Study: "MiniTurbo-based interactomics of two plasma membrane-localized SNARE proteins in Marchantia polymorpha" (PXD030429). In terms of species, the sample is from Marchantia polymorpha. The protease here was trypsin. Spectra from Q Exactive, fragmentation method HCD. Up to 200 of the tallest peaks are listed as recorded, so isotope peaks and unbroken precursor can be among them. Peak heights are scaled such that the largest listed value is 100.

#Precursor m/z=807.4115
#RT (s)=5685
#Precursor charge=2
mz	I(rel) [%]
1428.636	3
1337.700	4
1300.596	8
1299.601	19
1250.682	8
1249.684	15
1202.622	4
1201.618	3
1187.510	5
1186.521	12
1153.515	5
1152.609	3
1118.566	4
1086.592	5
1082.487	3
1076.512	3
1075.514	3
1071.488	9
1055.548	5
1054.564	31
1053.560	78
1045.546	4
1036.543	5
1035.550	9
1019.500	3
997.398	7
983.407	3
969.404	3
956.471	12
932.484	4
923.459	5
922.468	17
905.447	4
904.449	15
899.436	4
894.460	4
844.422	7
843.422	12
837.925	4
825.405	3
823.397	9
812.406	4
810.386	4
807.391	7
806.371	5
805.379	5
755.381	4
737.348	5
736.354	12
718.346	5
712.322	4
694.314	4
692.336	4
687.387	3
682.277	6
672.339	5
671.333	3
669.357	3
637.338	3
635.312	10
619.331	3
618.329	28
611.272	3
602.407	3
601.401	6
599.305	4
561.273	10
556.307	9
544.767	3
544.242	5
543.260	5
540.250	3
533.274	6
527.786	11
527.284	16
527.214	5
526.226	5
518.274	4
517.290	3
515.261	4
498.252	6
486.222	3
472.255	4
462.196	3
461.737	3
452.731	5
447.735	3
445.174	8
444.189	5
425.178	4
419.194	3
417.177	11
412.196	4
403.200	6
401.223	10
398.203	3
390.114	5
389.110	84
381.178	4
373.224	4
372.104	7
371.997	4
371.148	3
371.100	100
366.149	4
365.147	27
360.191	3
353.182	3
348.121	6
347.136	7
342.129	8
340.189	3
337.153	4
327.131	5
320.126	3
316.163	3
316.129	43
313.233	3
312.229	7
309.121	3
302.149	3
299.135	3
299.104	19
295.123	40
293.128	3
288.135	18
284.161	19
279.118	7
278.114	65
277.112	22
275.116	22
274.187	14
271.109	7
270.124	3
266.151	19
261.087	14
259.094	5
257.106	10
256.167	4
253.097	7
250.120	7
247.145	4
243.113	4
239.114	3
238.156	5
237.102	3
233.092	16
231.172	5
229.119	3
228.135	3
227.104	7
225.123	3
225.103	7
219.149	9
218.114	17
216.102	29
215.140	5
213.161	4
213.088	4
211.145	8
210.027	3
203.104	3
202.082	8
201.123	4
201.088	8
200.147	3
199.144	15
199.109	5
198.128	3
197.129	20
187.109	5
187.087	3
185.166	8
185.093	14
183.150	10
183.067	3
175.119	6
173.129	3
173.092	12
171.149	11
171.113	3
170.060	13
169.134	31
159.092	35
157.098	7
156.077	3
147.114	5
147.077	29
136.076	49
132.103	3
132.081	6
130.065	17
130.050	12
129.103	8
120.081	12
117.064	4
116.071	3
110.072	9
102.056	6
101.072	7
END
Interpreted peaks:
  132.103 y1+ +L
  231.172 y2+ +V
  556.307 y5+ +HTS
  671.333 y6+ +D
  843.422 y8+ +TA
  1053.560 y10+ +PI
  527.284 y10++
  1249.684 y12+ +PV
  278.114 b2+ +YN
  365.147 b3+ +S
  462.196 b4+ +P
  561.273 b5+ +V
  692.336 b13++
  213.161 y2-H2O+
  825.405 y8-H2O+
  1035.550 y10-H2O+
  518.274 y10-H2O++
  261.087 b2-NH3+
  347.136 b3-H2O+
  348.121 b3-NH3+
  444.189 b4-H2O+
  445.174 b4-NH3+
  543.260 b5-H2O+
  544.242 b5-NH3+
  250.120 a2+
  337.153 a3+
  533.274 a5+
  266.151 internal SPV-H2O
  284.161 internal SPV
  299.135 internal NSP
  398.203 internal NSPV
  425.178 internal TADH
  635.312 internal PITADH
  110.072 immonium H
  136.076 immonium Y
  279.118 b2+ 13C
  366.149 b3+ 13C
  527.786 y10++ 13C
  844.422 y8+ 13C
  1054.564 y10+ 13C
  1250.682 y12+ 13C
Interpretation: YNSPVPITADHTSVL [probable, 85%]
Mods: none | Formula: C72H112N18O24 | Intensity explained: 28% | Bonds covered: 9 of 14 | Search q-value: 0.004 | From protein: mitochondrial processing peptidase (AXG93_3873s1270, A0A176VI01) | Taxon: Marchantia polymorpha | Order taken from the database: Y1-N2, P6-I7, T8-A9, H11-S13